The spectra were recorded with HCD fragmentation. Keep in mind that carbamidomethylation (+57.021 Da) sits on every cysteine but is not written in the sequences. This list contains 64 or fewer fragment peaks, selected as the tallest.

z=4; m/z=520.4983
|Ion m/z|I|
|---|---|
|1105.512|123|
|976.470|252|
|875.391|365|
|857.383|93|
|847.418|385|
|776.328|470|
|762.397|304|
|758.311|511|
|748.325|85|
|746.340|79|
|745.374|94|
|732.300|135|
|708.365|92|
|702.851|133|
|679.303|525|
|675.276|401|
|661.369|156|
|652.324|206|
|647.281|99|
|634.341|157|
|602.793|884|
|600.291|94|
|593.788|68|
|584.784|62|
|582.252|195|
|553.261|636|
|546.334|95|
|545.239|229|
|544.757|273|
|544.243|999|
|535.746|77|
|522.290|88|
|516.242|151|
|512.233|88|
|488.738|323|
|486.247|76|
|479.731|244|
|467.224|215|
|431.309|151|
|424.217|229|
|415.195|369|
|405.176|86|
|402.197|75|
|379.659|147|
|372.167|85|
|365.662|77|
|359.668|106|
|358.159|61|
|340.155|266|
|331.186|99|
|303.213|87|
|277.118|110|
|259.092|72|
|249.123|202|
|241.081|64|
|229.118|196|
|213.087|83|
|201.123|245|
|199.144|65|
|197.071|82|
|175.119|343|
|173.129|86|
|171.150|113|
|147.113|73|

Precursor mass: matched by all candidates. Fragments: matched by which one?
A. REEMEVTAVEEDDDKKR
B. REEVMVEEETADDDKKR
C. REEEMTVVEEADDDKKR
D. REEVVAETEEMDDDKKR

The peptide is REEEMTVVEEADDDKKR (C).

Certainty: 0.99
Matched peaks:
| m/z | ion |
|---|---|
| 175.119 | y1 |
| 303.213 | y2 |
| 431.309 | y3 |
| 546.334 | y4 |
| 661.369 | y5 |
| 331.186 | y5²⁺ |
| 847.418 | y7 |
| 424.217 | y7²⁺ |
| 976.470 | y8 |
| 488.738 | y8²⁺ |
| 1105.512 | y9 |
| 553.261 | y9²⁺ |
| 602.793 | y10²⁺ |
| 402.197 | y10³⁺ |
| 652.324 | y11²⁺ |
| 702.851 | y12²⁺ |
| 415.195 | b3 |
| 544.243 | b4 |
| 675.276 | b5 |
| 776.328 | b6 |
| 875.391 | b7 |
| 479.731 | y8-H2O²⁺ |
| 593.788 | y10-H2O²⁺ |
| 758.311 | b6-H2O |
| 379.659 | b6-H2O²⁺ |
| 857.383 | b7-H2O |
| 647.281 | a5 |
| 748.325 | a6 |
| 516.242 | parent-NH3⁴⁺ |
| 171.150 | internal-VV-CO |
| 173.129 | internal-TV-CO |
| 199.144 | internal-VV |
| 201.123 | internal-TV |
| 229.118 | internal-VE |
| 241.081 | internal-EE-H2O |
| 259.092 | internal-EE |
| 358.159 | internal-VEE |